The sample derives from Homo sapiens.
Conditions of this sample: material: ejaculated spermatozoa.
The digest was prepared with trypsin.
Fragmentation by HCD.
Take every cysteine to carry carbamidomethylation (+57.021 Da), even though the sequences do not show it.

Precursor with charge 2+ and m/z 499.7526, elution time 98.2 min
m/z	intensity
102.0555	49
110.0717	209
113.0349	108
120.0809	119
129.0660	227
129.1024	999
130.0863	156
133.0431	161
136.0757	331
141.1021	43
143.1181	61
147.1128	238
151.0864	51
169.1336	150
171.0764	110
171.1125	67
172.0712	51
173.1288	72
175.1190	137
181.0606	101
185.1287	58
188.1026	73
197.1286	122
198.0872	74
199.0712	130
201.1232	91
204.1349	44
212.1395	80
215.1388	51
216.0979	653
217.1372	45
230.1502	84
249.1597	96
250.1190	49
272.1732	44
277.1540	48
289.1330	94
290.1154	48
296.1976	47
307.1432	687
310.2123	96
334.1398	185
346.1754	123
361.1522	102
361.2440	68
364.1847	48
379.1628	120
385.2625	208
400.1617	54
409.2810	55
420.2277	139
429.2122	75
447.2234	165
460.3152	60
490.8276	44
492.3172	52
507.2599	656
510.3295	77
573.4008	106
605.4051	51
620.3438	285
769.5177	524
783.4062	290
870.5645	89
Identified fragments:
- 129.1024: y1-H2O
- 130.0863: y1-NH3
- 133.0431: Imm-C(cam)
- 136.0757: Imm-Y
- 147.1128: y1
- 173.1288: int. IS-CO
- 188.1026: a2
- 198.0872: b2-H2O
- 199.0712: b2-NH3
- 201.1232: int. IS
- 216.0979: b2
- 249.1597: int. YI-CO
- 277.1540: int. YI
- 289.1330: y2-H2O
- 290.1154: y2-NH3
- 307.1432: y2
- 346.1754: int. YIS-H2O
- 361.1522: b3-H2O
- 364.1847: int. YIS
- 379.1628: b3
- 420.2277: y3
- 507.2599: y4
- 620.3438: y5
- 783.4062: y6
Putative peptide: TNYISICK
Probability: 99%
Formula: C43H71N11O14S; Mass error: +0.4 ppm; Intensity explained: 59%; Bonds covered: 6 of 7; Organism: Homo sapiens
Another precursor seems to contribute: KTPVIVTLK (2+, m/z 499.83): b2 230.1502, y3 361.2440, y4 460.3152, y5 573.4008, y7 769.5177, y8 870.5645